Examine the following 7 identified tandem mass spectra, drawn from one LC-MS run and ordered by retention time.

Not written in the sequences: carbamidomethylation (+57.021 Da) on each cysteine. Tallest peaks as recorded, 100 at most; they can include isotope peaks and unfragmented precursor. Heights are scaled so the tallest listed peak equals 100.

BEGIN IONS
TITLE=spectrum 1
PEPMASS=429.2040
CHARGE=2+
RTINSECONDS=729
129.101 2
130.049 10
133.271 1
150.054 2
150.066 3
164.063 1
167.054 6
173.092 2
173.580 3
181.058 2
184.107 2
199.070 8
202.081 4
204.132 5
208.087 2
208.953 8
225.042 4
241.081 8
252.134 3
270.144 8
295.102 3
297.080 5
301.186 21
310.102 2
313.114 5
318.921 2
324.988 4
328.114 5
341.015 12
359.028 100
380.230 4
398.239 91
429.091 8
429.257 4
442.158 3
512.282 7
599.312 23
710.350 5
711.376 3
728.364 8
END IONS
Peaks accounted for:
204.13 → y2 +GK
301.19 → y3 +P
398.24 → y4 +P
512.28 → y5 +N
599.31 → y6 +S
728.36 → y7 +E
130.05 → b1 +[Acetyl]-S
129.10 → y1-18
380.23 → y4-18
710.35 → y7-18
241.08 → b2-18
328.11 → b3-18
442.16 → b4-18
202.08 → internal-SN
252.13 → internal-PPG
Proposed peptide: [Acetyl]-SESNPPGK, probability 98%
Theoretical neutral mass: 856.3927 Da

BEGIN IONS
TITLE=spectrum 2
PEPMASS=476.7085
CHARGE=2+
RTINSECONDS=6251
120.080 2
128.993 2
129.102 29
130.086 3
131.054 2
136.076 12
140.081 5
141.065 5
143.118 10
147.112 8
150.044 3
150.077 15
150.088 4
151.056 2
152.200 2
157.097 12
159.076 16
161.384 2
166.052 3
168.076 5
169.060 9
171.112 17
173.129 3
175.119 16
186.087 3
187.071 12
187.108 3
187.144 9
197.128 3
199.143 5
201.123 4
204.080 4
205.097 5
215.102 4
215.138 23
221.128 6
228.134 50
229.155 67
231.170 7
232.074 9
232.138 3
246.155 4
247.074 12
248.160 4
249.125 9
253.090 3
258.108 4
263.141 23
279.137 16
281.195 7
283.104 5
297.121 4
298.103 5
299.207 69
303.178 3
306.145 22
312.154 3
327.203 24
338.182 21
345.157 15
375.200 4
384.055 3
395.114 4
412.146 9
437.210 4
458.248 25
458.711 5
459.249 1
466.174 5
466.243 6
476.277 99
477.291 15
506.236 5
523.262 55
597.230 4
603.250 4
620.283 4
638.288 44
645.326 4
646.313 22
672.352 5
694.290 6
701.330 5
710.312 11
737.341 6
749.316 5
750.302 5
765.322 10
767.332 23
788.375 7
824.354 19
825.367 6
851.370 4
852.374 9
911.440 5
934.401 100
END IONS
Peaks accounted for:
175.12 → y1 +R
338.18 → y2 +Y
466.24 → y3 +Q
523.26 → y4 +G
638.29 → y5 +D
767.33 → y6 +E
824.35 → y7 +G
186.09 → b2 +QG
506.24 → y4-17
620.28 → y5-18
749.32 → y6-18
750.30 → y6-17
168.08 → b2-18
169.06 → b2-17
297.12 → b3-18
298.10 → b3-17
412.15 → b4-18
597.23 → b6-18
136.08 → imm Y
Proposed peptide: QGEDGQYR, probability 99%
Theoretical neutral mass: 951.4046 Da

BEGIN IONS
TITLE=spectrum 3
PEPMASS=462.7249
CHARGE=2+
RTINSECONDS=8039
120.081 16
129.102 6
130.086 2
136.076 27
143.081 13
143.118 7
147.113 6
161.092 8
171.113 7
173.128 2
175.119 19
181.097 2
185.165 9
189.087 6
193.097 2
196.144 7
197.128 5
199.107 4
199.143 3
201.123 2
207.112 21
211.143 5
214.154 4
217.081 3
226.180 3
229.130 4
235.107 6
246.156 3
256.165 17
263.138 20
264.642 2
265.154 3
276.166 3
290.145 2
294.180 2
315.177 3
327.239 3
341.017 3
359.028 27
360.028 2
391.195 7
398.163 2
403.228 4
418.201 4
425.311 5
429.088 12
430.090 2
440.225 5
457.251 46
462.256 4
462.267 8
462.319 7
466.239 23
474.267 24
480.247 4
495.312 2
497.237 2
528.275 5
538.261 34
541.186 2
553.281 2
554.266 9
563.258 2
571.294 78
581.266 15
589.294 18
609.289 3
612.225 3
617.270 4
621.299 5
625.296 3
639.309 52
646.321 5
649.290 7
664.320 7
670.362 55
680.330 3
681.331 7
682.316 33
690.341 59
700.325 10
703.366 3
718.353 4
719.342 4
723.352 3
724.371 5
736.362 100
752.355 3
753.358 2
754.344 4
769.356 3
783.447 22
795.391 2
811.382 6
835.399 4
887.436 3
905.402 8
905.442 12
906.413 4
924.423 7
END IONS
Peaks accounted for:
175.12 → y1 +R
290.15 → y2 +D
403.23 → y3 +I
474.27 → y4 +A
589.29 → y5 +D
690.34 → y6 +T
235.11 → b2 +AY
835.40 → y7-18
418.20 → y7-18(2+)
207.11 → a2
136.08 → imm Y
Proposed peptide: AYTDAIDR, probability 90%
Theoretical neutral mass: 923.4349 Da
Another precursor seems to contribute: STPTFSER (2+), giving b2 189.09, y3 391.20, y4 538.26, y5 639.31, y6 736.36

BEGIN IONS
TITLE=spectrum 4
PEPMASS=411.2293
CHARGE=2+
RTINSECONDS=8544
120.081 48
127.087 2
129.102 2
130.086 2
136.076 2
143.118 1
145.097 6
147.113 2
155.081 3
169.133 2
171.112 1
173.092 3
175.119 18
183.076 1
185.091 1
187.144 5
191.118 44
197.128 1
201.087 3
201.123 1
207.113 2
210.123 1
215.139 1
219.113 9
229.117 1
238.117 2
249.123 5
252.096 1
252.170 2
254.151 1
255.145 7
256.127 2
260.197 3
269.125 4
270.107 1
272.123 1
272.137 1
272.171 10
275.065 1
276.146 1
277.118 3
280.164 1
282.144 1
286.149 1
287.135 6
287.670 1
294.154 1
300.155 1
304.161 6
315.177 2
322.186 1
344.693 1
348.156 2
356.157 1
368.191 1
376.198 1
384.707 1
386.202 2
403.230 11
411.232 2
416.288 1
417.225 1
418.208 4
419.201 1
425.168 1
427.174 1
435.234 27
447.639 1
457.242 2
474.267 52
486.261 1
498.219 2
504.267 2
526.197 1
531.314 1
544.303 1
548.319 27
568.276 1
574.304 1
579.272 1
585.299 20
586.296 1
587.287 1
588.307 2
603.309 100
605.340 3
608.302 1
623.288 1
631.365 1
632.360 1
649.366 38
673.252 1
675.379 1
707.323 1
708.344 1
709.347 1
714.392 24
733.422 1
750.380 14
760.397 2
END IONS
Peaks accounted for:
175.12 → y1 +R
272.17 → y2 +P
435.23 → y3 +Y
548.32 → y4 +L
649.37 → y5 +T
173.09 → b2 +AT
255.15 → y2-17
417.23 → y3-18
418.21 → y3-17
155.08 → b2-18
256.13 → b3-18
145.10 → a2
411.23 → precursor(2+)
136.08 → imm Y
Proposed peptide: ATTLYPR, probability 90%
Theoretical neutral mass: 820.4443 Da

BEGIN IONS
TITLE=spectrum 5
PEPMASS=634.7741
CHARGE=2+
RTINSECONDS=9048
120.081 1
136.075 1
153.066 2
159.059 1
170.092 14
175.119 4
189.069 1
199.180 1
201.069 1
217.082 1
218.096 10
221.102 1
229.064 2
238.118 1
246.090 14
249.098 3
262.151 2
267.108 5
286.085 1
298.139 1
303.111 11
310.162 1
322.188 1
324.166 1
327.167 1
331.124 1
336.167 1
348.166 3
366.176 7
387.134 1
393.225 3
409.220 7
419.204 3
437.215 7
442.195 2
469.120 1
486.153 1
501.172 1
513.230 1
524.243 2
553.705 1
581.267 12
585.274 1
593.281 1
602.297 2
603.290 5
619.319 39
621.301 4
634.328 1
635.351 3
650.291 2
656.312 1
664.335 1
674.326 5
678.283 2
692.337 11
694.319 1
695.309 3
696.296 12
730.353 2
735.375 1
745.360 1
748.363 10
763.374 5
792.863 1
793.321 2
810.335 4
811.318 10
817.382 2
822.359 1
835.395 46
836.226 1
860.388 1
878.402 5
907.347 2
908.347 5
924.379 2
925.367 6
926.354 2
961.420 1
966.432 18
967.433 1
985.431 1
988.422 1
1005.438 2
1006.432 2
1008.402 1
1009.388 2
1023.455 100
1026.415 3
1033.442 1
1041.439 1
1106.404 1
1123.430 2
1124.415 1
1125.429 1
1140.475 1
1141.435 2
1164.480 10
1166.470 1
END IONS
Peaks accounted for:
175.12 → y1 +R
322.19 → y2 +F
393.23 → y3 +A
619.32 → y5 +PE
310.16 → y5(2+)
748.36 → y6 +E
835.40 → y7 +S
966.43 → y8 +M
1023.46 → y9 +G
246.09 → b2 +NM
303.11 → b3 +G
602.30 → y5-17
730.35 → y6-18
817.38 → y7-18
1005.44 → y9-18
1006.43 → y9-17
229.06 → b2-17
286.09 → b3-17
218.10 → a2
189.07 → internal-MG
217.08 → internal-SE
298.14 → internal-PEA
120.08 → imm F
967.43 → y8 13C
Proposed peptide: NMGMSEPEAFR, probability 98%
Theoretical neutral mass: 1267.5325 Da

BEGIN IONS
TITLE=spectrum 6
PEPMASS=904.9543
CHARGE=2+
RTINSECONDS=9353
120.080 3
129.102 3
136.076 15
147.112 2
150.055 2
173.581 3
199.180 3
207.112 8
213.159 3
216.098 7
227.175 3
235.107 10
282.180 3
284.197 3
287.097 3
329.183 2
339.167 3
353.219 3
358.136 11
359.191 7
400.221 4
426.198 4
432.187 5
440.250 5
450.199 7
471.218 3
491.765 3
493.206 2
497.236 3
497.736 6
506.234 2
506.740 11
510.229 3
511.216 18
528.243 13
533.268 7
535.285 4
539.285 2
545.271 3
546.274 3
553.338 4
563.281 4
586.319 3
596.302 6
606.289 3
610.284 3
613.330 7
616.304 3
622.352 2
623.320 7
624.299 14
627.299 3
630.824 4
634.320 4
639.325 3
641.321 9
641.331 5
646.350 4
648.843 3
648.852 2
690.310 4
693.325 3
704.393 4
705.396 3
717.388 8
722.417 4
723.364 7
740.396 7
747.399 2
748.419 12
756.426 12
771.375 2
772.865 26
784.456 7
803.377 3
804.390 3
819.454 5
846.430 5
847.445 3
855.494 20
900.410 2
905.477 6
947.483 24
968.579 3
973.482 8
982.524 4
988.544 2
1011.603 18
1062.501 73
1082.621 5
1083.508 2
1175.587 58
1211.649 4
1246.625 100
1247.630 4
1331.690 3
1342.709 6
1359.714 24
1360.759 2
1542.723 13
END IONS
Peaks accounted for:
533.27 → y5
646.35 → y6 +I
717.39 → y7 +A
846.43 → y8 +E
947.48 → y9 +T
1062.50 → y10 +D
1175.59 → y11 +I
1246.63 → y12 +A
1359.71 → y13 +I
235.11 → b2 +YA
450.20 → b4 +SQ
563.28 → b5 +I
634.32 → b6 +A
747.40 → b7 +I
432.19 → b4-18
545.27 → b5-18
616.30 → b6-18
207.11 → a2
535.29 → a5
216.10 → internal-SQ
329.18 → internal-SQI
400.22 → internal-ASQI
136.08 → imm Y
1247.63 → y12 13C
Proposed peptide: YASQIAIDTEAISEAAR, probability 99%
Theoretical neutral mass: 1807.8952 Da

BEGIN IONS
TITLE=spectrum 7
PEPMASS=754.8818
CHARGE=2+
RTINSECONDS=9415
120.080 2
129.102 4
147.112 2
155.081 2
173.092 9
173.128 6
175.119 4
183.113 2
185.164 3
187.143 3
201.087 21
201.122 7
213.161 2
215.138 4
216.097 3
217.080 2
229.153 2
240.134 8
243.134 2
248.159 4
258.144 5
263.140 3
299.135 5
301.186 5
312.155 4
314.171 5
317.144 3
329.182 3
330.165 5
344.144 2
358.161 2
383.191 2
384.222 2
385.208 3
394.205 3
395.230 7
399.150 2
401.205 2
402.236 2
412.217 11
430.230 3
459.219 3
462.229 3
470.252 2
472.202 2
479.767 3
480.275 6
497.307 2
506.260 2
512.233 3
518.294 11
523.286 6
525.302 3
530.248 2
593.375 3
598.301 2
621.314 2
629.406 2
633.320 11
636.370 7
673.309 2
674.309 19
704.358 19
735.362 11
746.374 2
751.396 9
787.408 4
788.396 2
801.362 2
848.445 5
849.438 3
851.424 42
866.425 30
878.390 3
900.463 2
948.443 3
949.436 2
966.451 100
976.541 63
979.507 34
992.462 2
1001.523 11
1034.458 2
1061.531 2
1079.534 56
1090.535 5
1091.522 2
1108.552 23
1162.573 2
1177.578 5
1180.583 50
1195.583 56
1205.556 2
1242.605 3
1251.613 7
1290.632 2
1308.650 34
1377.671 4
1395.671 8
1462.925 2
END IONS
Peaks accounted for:
147.11 → y1 +K
248.16 → y2 +T
395.23 → y3 +F
523.29 → y4 +Q
636.37 → y5 +L
751.40 → y6 +D
866.43 → y7 +D
979.51 → y8 +L
1108.55 → y9 +E
1195.58 → y10 +S
598.30 → y10(2+)
1308.65 → y11 +L
201.09 → b2 +AE
314.17 → b3 +L
401.21 → b4 +S
530.25 → b5 +E
129.10 → y1-18
506.26 → y4-17
1090.54 → y9-18
1091.52 → y9-17
1177.58 → y10-18
383.19 → b4-18
512.23 → b5-18
173.09 → a2
312.16 → internal-ELS-18
330.17 → internal-ELS
344.14 → internal-LDD
358.16 → internal-ELD
472.20 → internal-DDLQ
120.08 → imm F
Proposed peptide: AELSELDDLQFTK, probability 99%
Theoretical neutral mass: 1507.7406 Da

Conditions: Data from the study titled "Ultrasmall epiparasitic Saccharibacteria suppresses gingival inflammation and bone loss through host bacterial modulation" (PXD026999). This sample is of Schaalia odontolytica origin. The study asks how association with the ultrasmall epibiont Saccharibacteria (TM7) changes its host bacterium Schaalia odontolytica XH001 and its ability to induce periodontal inflammation. Cell wall proteomes of XH001 cultures with and without the TM7 epibiont (5 biological replicates each) were compared by nanoLC-MS/MS. The sample: material: cell wall; medium: brain heart infusion (BHI) broth; time: 24 h growth; extract: mutanolysin-released cell wall proteins. For digestion, trypsin was used. The data come from Orbitrap Fusion.